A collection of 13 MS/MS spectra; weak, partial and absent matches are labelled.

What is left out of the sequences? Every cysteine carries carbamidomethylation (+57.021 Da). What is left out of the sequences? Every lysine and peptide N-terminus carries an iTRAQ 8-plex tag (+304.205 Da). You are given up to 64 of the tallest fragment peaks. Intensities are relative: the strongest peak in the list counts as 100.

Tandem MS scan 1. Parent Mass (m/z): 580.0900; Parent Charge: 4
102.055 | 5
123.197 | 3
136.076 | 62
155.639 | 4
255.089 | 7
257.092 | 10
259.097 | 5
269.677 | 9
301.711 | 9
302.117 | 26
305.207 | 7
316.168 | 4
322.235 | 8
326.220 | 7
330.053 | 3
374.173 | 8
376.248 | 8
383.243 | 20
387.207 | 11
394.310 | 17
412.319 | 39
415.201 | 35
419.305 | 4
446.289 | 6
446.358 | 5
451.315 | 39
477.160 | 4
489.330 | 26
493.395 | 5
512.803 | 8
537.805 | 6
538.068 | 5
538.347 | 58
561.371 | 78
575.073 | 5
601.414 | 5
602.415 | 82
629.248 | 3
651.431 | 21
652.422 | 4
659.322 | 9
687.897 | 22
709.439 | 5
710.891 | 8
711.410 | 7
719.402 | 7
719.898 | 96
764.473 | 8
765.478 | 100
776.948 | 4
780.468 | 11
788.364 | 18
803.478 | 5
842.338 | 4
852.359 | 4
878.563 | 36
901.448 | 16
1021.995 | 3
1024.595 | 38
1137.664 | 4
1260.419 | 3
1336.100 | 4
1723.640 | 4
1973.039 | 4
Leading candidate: ALLYIPGM[+15.9949]LPFELSK with an M+1 precursor
Posterior probability: 50%
Other possibilities: ALLYIP[+15.9949]GMLPFELSK with an M+1 precursor (45%)
The site of the modification is ambiguous.
From protein: Heat shock protein Hsp90 (HSP90, B7GEF7)
Peak assignments for the leading candidate: 102.055 immonium E, 136.076 immonium Y, 269.677 y2^2, 302.117 int(PGM[+15.9949]), 326.220 y3^2, 376.248 b1, 415.201 int(IPGM[+15.9949]), 451.315 y1, 489.330 b2, 512.803 y6^2, 538.347 y2, 602.415 b3, 651.431 y3, 659.322 int(PGM[+15.9949]LPF), 687.897 y10-CH4SO^2, 710.891 y10-H2O^2, 719.898 y10^2, 765.478 b4, 780.468 y4, 878.563 b5, 1024.595 y6, 1137.664 y7

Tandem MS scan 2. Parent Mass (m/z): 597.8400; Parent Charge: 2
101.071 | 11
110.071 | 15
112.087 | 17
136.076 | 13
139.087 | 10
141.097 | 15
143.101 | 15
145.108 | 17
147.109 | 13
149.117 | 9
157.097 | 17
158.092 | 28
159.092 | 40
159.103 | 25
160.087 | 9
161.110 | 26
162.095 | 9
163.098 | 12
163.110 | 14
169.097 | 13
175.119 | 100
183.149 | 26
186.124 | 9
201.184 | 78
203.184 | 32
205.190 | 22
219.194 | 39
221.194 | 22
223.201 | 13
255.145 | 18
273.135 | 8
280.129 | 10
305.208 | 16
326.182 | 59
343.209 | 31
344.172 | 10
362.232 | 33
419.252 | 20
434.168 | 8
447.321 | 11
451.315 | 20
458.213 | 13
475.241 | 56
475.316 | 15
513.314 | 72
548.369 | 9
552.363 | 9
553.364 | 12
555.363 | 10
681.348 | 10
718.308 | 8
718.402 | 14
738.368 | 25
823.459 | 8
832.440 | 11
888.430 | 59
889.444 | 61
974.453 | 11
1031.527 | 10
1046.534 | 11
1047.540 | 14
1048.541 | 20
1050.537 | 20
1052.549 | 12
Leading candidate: NFDGIPAR with an M+1 precursor
Posterior probability: 98%
Molecular formula: C46[13C]7H84N15[15N]O15 | Cleavages seen: 5 of 7 | From protein: Nitronate monooxygenase (PTTT1_LOCUS27534, A0A8J9S8U5)
Peak assignments: 112.087 immonium R-NH3, 158.092 y1-NH3, 175.119 y1, 326.182 y3-NH3, 343.209 y3, 419.252 b1, 513.314 y5, 681.348 b3, 738.368 b4

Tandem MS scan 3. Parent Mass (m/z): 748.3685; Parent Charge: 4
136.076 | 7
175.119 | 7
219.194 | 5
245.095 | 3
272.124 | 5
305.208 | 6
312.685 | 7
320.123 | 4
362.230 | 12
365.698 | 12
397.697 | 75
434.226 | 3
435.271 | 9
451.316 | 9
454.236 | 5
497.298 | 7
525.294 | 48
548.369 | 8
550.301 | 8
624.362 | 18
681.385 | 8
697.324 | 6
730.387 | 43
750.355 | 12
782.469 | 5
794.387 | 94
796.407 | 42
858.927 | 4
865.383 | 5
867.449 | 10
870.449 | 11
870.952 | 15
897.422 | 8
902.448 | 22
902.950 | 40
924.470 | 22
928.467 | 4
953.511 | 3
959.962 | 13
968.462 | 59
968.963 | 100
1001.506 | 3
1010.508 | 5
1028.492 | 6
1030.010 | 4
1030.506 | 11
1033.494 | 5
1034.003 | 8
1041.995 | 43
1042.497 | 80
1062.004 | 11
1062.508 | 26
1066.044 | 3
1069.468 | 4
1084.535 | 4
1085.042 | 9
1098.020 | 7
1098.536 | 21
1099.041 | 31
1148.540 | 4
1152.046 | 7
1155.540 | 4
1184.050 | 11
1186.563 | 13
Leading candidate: GYVGDAGFDPFRFSDFLPM[+15.9949]DFLR with an M+1 precursor
Posterior probability: 98%
Molecular formula: C133[13C]7H197N32[15N]O38S | Cleavages seen: 16 of 22 | From protein: Protein fucoxanthin chlorophyll a/c protein (Lhcr4, B7FQE1)
Peak assignments: 136.076 immonium Y, 175.119 y1, 245.095 int(PM[+15.9949]), 272.124 int(VGD), 320.123 int(GFD), 362.230 b1, 365.698 y6-CH4SO^2, 397.697 y6^2, 435.271 y3, 454.236 y7^2, 497.298 a2, 525.294 b2, 550.301 y4, 624.362 b3, 681.385 b4, 697.324 y5, 730.387 y6-CH4SO, 750.355 int(PFRFSD), 794.387 y6, 796.407 b5, 858.927 b13-NH3^2, 867.449 b6, 870.449 y14-CH4SO^2, 870.952 y14-CH4SO^2 13C, 902.448 y14^2, 902.950 y14^2 13C, 924.470 b7, 959.962 y15^2, 968.462 b15^2, 968.963 b15^2 13C, 1030.010 y17-CH4SO^2, 1030.506 y17-CH4SO^2 13C, 1033.494 y16^2, 1034.003 y16^2 13C, 1041.995 b16^2, 1042.497 b16^2 13C, 1062.004 y17^2, 1062.508 y17^2 13C, 1098.536 b17^2, 1099.041 b17^2 13C, 1186.563 b9

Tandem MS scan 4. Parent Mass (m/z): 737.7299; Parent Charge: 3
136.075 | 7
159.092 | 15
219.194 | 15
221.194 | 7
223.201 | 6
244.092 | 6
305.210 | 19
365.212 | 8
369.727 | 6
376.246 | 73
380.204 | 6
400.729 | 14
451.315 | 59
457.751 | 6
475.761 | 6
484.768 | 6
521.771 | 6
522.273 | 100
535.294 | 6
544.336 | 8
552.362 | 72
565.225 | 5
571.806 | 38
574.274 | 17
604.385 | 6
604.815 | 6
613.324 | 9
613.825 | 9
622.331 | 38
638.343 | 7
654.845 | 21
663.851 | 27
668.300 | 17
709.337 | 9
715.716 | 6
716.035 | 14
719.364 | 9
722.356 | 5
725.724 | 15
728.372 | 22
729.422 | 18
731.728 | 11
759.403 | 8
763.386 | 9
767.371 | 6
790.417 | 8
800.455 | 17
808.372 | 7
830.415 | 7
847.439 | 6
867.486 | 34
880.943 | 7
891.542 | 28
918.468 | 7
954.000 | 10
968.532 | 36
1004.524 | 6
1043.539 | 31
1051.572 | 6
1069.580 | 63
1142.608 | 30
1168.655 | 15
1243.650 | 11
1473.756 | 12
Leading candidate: APAGQANQ[+0.9840]VTTEWTK
Posterior probability: 95%
Other possibilities: APAGQAN[+0.9840]QVTTEWTK (5%)
The site of the modification is ambiguous.
Molecular formula: C83[13C]14H155N25[15N]2O31 | Cleavages seen: 11 of 14 | From protein: Isocitrate lyase (PHATRDRAFT_51088, B7G518)
Peak assignments for the leading candidate: 159.092 immonium W, 244.092 int(NQ[+0.9840]), 305.210 cleaved tag, 369.727 y3^2, 376.246 b1, 451.315 y1, 475.761 y5-H2O^2, 484.768 y5^2, 535.294 y6^2, 544.336 b3, 552.362 y2, 729.422 b5, 731.728 p-H2O^3, 800.455 b6, 867.486 y4, 918.468 y14^2, 968.532 y5, 1043.539 b8, 1051.572 y6-H2O, 1069.580 y6, 1142.608 b9, 1168.655 y7, 1243.650 b10, 1473.756 b12

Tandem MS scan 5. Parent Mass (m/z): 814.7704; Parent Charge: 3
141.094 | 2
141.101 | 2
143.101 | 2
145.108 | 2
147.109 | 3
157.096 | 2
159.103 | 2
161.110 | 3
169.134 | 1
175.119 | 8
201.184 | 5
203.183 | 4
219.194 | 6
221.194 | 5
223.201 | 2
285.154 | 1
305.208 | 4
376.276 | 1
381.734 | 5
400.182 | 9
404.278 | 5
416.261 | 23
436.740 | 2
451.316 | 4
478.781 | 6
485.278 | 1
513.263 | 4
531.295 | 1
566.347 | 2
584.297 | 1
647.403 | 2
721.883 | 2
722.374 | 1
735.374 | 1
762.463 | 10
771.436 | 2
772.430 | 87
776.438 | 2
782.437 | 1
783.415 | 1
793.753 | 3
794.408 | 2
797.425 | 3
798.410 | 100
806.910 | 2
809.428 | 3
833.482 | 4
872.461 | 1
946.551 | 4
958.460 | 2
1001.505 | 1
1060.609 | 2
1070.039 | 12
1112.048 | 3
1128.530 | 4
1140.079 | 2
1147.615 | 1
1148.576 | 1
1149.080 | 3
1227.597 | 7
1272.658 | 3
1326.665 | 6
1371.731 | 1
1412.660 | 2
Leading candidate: TAGLEGLGGSTSSDAAPVDK with an M+1 precursor
Posterior probability: 85%
Molecular formula: C89[13C]14H173N27[15N]2O38 | Cleavages seen: 9 of 19 | From protein: P-type sodium-transporting ATPase4 (PTTT1_LOCUS21446, A0A8J9T548)
Peak assignments: 381.734 y4^2, 451.316 y1, 566.347 y2, 647.403 b4, 762.463 y4, 776.438 b5, 833.482 b6, 946.551 b7, 1060.609 b9, 1147.615 b10

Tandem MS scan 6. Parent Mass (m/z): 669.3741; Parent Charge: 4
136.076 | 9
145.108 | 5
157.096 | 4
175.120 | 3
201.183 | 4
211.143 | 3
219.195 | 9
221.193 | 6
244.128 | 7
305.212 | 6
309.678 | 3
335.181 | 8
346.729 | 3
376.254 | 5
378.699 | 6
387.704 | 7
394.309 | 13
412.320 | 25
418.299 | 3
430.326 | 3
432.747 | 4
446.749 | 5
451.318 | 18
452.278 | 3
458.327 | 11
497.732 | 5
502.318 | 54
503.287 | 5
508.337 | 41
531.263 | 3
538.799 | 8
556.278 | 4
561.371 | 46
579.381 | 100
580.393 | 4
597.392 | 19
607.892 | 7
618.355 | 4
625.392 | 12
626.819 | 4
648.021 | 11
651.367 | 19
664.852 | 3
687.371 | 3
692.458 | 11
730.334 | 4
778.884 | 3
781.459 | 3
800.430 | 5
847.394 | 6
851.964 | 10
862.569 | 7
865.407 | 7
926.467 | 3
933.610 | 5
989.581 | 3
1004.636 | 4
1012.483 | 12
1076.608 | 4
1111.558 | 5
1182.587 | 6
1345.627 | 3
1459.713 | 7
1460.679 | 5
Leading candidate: ANQCSFVAYNPLAAGLLAGK with an M+1 precursor
Posterior probability: 90%
Other possibilities: ANQCSFVAYN[+0.9840]PLAAGLLAGK (10%)
A deamidated peptide is hard to tell from a heavier isotope of the unmodified one.
Molecular formula: C106[13C]14H193N31[15N]2O33S | Cleavages seen: 15 of 19 | From protein: NADP-dependent oxidoreductase domain-containing protein (PHATRDRAFT_43140, B7FQS2)
Peak assignments for the leading candidate: 136.076 immonium Y, 211.143 int(PL), 305.212 cleaved tag, 346.729 y4^2, 376.254 b1, 451.318 y1, 508.337 y2, 579.381 y3, 607.892 y10^2, 618.355 b3, 664.852 p-NH3^4, 692.458 y4, 847.394 b5-H2O, 862.569 y6, 865.407 b5, 933.610 y7, 1004.636 y8, 1012.483 b6, 1111.558 b7, 1182.587 b8, 1345.627 b9, 1459.713 b10

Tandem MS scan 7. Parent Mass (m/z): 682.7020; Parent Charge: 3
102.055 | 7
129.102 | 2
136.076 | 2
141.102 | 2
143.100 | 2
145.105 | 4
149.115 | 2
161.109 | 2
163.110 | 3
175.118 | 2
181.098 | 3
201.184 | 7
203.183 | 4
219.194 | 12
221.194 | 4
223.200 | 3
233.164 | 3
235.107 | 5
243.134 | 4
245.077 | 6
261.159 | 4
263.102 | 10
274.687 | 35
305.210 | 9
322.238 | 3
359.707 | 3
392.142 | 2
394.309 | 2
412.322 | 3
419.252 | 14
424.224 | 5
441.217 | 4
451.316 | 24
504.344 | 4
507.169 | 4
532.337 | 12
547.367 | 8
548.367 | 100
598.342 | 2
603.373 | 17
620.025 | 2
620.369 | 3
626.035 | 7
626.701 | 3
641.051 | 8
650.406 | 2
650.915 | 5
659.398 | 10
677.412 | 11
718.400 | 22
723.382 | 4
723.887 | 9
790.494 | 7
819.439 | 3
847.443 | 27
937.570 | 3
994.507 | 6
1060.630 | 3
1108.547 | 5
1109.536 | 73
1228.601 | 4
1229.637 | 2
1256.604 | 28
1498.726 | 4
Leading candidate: NLADEFDFLEPK
Posterior probability: 99%
Molecular formula: C80[13C]14H144N20[15N]2O28 | Cleavages seen: 11 of 11 | From protein: Calreticulin (PHATRDRAFT_41172, B7GDH4)
Peak assignments: 102.055 immonium E, 233.164 int(FL-CO), 235.107 int(FD-CO), 243.134 int(LE), 245.077 int(DE), 261.159 int(FL), 263.102 int(FD), 274.687 y2^2, 305.210 cleaved tag, 392.142 int(DEF), 419.252 b1, 451.316 y1, 504.344 a2, 507.169 int(DEFD), 532.337 b2, 548.367 y2, 603.373 b3, 659.398 y3-H2O, 677.412 y3, 718.400 b4, 790.494 y4, 847.443 b5, 937.570 y5, 994.507 b6, 1109.536 b7, 1228.601 a8, 1256.604 b8, 1498.726 b10

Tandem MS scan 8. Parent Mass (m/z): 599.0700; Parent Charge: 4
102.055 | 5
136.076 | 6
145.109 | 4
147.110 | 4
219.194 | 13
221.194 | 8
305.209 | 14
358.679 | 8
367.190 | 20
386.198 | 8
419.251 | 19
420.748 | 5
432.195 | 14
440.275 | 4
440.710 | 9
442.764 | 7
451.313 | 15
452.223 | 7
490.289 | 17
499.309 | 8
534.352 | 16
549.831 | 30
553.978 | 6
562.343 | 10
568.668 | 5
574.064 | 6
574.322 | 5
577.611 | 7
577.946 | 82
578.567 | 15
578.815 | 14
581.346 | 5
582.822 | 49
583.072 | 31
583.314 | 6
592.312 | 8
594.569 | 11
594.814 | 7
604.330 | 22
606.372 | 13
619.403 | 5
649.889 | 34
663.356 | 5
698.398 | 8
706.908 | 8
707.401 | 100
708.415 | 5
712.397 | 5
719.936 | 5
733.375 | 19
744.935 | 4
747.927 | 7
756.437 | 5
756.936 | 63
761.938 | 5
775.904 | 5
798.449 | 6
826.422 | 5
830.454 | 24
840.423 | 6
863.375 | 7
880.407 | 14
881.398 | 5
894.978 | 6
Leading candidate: NANEM[+15.9949]VDSLTLKYNR with an M+1 precursor
Posterior probability: 99%
Molecular formula: C88[13C]14H170N28[15N]2O33S | Cleavages seen: 12 of 14 | From protein: ATP synthase subunit gamma, mitochondrial (PHATRDRAFT_18398, B7FTE2)
Peak assignments: 102.055 immonium E, 136.076 immonium Y, 305.209 cleaved tag, 419.251 b1, 442.764 y4^2, 452.223 y3, 490.289 b2, 499.309 y5^2, 549.831 y6^2, 553.978 y11^3, 582.822 p-CH4SO^4, 583.072 p-CH4SO^4 13C, 594.569 p-NH3^4, 604.330 b3, 606.372 y7^2, 649.889 y8^2, 698.398 y9-H2O^2, 707.401 y9^2, 733.375 b4, 747.927 y10-H2O^2, 756.936 y10^2, 798.449 y11-CH4SO^2, 830.454 y11^2, 863.375 b5-NH3, 880.407 b5, 894.978 y12^2

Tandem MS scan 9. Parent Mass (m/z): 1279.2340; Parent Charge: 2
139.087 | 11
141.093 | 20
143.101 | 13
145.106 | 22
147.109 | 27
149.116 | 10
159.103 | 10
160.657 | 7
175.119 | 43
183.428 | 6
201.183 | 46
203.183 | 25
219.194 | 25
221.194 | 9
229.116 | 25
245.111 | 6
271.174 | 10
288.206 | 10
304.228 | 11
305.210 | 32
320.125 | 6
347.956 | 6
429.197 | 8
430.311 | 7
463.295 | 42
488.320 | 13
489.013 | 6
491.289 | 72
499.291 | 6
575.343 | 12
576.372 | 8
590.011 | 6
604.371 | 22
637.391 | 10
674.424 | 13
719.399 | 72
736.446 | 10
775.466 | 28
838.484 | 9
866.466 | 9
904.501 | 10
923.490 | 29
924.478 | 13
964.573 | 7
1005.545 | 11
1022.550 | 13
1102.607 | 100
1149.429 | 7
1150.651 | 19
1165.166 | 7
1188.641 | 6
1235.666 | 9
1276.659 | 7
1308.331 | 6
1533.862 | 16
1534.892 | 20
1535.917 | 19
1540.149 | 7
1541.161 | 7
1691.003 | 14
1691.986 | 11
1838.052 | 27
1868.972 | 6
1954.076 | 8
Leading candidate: WLDFGVKPTETVSSLLR with an M+1 precursor
Posterior probability: 99%
Molecular formula: C104[13C]14H190N28[15N]2O32 | Cleavages seen: 15 of 16 | From protein: Small ribosomal subunit protein bS16c (rps16, Q5D704)
Peak assignments: 175.119 y1, 229.116 int(LD), 271.174 y2-NH3, 288.206 y2, 305.210 cleaved tag, 320.125 int(DFG), 429.197 int(PTET), 463.295 a1, 488.320 y4, 491.289 b1, 575.343 y5, 576.372 a2, 604.371 b2, 674.424 y6, 719.399 b3, 775.466 y7, 866.466 b4, 904.501 y8, 923.490 b5, 1005.545 y9, 1022.550 b6, 1102.607 y10, 1534.892 y11, 1691.003 y13, 1838.052 y14

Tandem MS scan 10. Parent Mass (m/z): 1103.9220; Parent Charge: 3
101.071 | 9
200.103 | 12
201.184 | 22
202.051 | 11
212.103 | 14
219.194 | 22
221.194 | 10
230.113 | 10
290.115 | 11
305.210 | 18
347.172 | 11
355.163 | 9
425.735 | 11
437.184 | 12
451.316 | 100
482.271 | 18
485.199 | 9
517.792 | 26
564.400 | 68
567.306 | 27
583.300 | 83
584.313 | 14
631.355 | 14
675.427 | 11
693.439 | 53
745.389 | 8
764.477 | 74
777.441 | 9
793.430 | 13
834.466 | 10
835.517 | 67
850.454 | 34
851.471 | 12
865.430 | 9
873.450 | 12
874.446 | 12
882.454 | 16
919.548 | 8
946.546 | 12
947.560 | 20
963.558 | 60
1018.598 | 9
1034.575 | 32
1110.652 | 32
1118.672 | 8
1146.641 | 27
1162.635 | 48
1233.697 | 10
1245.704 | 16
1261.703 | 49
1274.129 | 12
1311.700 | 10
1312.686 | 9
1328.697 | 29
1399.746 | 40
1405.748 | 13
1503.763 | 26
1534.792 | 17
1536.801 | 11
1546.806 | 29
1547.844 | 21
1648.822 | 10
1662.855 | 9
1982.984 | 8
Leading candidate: M[+15.9949]IDIGLAN[+0.9840]GTETALSYLQAQYRQK
Posterior probability: 60%
Other possibilities: M[+15.9949]IDIGLANGTETALSYLQAQYRQK with an M+1 precursor (10%)
A deamidated peptide is hard to tell from a heavier isotope of the unmodified one.
Peak assignments for the leading candidate: 101.071 immonium Q, 305.210 cleaved tag, 451.316 y1, 793.430 b4, 850.454 b5, 851.471 y11^2, 963.558 b6, 1034.575 b7

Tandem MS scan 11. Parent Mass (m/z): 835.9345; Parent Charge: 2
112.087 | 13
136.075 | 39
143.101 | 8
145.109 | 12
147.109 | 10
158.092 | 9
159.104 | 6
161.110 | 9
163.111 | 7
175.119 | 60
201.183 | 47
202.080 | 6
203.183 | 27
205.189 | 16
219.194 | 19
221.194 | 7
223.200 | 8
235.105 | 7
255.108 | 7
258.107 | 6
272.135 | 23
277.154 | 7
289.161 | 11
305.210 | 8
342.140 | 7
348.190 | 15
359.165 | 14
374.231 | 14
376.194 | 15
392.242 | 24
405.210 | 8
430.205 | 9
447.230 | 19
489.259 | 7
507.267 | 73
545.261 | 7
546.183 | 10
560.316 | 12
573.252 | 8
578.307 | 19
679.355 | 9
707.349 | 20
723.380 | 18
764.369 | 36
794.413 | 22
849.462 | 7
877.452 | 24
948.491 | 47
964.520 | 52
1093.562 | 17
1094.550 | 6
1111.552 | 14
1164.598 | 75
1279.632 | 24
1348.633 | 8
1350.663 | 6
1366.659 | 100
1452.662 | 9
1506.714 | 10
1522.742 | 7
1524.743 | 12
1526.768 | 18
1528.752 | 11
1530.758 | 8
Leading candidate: SDAEGLAYLASNR
Posterior probability: 99%
Molecular formula: C64[13C]7H115N20[15N]O25 | Cleavages seen: 12 of 12 | From protein: peptidylprolyl isomerase (PTTT1_LOCUS29469, A0A8J9S8U2)
Peak assignments: 112.087 immonium R-NH3, 136.075 immonium Y, 158.092 y1-NH3, 175.119 y1, 202.080 int(SN), 235.105 int(AY), 258.107 int(AEG), 272.135 y2-NH3, 277.154 int(YL), 289.161 y2, 305.210 cleaved tag, 348.190 int(LAY), 359.165 y3-NH3, 376.194 y3, 392.242 b1, 405.210 int(GLAY), 430.205 y4-NH3, 447.230 y4, 489.259 b2-H2O, 507.267 b2, 560.316 y5, 578.307 b3, 679.355 a4, 707.349 b4, 723.380 y6, 764.369 b5, 794.413 y7, 849.462 a6, 877.452 b6, 948.491 b7, 964.520 y9, 1093.562 y10, 1111.552 b8, 1164.598 y11, 1279.632 y12

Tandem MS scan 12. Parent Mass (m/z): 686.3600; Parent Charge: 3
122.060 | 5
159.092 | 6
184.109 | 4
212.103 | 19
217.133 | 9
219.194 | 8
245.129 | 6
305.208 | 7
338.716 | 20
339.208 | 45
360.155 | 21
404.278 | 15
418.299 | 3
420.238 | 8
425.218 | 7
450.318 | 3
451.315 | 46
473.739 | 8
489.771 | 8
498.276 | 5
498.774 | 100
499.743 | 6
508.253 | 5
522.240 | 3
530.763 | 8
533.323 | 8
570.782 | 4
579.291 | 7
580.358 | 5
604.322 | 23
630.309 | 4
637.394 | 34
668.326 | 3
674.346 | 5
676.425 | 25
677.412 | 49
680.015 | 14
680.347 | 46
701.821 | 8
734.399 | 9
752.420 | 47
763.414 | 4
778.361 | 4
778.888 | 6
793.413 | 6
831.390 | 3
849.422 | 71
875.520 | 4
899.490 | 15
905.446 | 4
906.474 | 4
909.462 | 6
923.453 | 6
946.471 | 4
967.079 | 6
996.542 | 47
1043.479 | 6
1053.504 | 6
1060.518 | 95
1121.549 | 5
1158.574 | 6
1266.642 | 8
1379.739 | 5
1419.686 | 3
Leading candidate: VESNDPNPFDWK with an M+1 precursor
Posterior probability: 99%
Molecular formula: C79[13C]14H138N22[15N]2O28 | Cleavages seen: 10 of 11 | From protein: Redoxin domain-containing protein (PTTT1_LOCUS50639, A0A8J9TMY5)
Peak assignments: 159.092 immonium W, 184.109 int(PN-CO), 212.103 int(PN), 217.133 int(PF-CO), 245.129 int(PF), 360.155 int(PFD), 404.278 b1, 451.315 y1, 489.771 y5-H2O^2, 498.774 y5^2, 533.323 b2, 604.322 y7^2, 637.394 y2, 680.015 p-H2O^3, 680.347 p-NH3^3, 734.399 b4, 752.420 y3, 849.422 b5, 899.490 y4, 946.471 b6, 996.542 y5, 1043.479 b7-NH3, 1060.518 b7

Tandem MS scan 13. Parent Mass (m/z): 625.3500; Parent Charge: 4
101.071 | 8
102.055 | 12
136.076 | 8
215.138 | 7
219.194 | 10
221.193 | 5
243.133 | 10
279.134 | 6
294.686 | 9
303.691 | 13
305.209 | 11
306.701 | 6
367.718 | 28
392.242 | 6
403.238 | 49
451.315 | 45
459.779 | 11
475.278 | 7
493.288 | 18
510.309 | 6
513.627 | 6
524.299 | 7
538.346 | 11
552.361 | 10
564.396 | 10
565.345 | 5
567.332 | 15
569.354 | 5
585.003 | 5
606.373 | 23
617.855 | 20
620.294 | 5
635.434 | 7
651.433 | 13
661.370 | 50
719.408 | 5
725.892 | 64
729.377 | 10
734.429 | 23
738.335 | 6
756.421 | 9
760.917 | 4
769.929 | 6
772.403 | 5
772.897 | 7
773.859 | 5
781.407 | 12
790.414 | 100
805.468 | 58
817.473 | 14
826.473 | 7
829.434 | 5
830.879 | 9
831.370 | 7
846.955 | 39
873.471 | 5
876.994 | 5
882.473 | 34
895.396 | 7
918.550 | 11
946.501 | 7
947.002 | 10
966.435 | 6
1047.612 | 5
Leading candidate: STLQALEESTNERPVSK with an M+1 precursor
Posterior probability: 99%
Molecular formula: C92[13C]14H181N29[15N]2O37 | Cleavages seen: 13 of 16 | From protein: Myosin 29 (C6JVY2)
Peak assignments: 101.071 immonium Q, 102.055 immonium E, 215.138 int(TL), 243.133 int(LE), 305.209 cleaved tag, 392.242 b1, 451.315 y1, 475.278 b2-H2O, 493.288 b2, 510.309 y6^2, 538.346 y2, 567.332 y7^2, 606.373 b3, 617.855 y8^2, 661.370 y9^2, 725.892 y10^2, 734.429 b4, 781.407 y11-H2O^2, 790.414 y11^2, 805.468 b5, 846.955 y12^2, 873.471 y13-H2O^2, 918.550 b6, 946.501 y14^2, 947.002 y14^2 13C

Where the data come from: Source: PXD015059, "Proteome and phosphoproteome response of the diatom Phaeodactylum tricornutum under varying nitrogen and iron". This sample is of Phaeodactylum tricornutum origin. Trypsin digestion, iTRAQ 8-plex labelling, fractionation, IMAC phosphopeptide enrichment for phospho runs, LC-MS/MS on LTQ Orbitrap Velos or Velos Pro. The peptides come from proteins digested with trypsin. Mass spectrometer: LTQ Orbitrap Velos.